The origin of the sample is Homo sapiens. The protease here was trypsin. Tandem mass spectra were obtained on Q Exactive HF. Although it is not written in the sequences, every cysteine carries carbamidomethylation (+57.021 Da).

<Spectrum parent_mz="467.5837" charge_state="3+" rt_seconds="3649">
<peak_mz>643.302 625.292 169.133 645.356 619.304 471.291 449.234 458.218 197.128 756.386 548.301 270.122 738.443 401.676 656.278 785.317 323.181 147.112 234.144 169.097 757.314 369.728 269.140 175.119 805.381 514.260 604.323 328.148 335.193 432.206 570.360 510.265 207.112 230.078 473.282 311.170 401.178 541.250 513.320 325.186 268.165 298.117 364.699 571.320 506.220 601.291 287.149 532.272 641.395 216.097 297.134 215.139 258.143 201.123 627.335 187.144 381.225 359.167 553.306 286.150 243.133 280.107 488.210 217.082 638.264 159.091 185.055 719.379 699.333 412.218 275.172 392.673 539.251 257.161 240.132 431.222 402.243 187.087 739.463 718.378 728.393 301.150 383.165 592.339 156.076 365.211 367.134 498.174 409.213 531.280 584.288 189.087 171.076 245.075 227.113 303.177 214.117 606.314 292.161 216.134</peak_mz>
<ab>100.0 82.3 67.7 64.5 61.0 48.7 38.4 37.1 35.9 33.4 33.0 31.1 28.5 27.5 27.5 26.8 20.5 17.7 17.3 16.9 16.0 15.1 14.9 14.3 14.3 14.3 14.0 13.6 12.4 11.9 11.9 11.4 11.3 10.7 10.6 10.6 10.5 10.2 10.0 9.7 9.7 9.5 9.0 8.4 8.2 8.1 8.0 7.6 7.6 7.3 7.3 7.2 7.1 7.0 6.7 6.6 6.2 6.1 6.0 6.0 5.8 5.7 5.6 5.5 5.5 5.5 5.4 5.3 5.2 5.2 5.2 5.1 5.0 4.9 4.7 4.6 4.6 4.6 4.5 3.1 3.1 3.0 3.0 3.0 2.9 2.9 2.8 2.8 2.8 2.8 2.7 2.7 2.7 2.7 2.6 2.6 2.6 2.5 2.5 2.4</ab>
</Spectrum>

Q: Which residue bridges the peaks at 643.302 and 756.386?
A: A residue mass of 113.084, that of leucine or isoleucine (L/I), matches the observed gap of 113.084.

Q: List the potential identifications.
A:
  EIREDLPVNTSK (prob. 0.99)

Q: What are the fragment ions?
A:
| m/z | ion |
|---|---|
| 643.302 | b5 |
| 625.292 | b5-H2O |
| 645.356 | y6 |
| 619.304 | b11-NH3 2+ |
| 449.234 | y4 |
| 756.386 | b6 |
| 548.301 | y5 |
| 323.181 | y6 2+ |
| 147.112 | y1 |
| 234.144 | y2 |
| 514.260 | int(IRED) |
| 335.193 | y3 |
| 432.206 | y4-NH3 |
| 510.265 | b4-H2O |
| 311.170 | int(PVN) |
| 401.178 | int(RED) |
| 215.139 | a2 |
| 381.225 | b3-H2O |
| 243.133 | b2 |
| 412.218 | int(PVNT) |
| 431.222 | y4-H2O |
| 728.393 | a6 |
| 383.165 | int(RED-H2O) |
| 531.280 | y5-NH3 |
| 216.134 | y2-H2O |

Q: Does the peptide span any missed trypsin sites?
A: Yes: after R3 (1 in all).

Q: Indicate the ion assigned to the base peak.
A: The ion observed at m/z 643.302 is b5. It represents the first 5 residues (EIRED), charge 1+.

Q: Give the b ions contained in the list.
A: b2, b5 and b6.